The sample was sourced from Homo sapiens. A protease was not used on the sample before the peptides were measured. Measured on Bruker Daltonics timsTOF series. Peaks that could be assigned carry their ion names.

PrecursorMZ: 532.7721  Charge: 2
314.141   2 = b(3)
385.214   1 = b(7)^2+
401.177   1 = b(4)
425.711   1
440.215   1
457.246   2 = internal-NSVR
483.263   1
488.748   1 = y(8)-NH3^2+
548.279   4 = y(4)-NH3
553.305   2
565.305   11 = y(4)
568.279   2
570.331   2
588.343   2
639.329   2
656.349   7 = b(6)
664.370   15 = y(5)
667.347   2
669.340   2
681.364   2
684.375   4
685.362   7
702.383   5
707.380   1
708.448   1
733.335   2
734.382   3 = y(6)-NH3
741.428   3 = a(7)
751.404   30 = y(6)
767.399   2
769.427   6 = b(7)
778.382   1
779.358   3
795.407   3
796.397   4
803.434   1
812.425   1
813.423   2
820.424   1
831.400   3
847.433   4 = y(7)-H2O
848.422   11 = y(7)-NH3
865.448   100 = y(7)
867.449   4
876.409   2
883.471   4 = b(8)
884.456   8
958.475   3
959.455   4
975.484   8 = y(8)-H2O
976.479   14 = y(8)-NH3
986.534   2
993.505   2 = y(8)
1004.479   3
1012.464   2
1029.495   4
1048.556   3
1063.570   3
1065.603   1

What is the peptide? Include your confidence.
  AQNSVRLNY | 0.99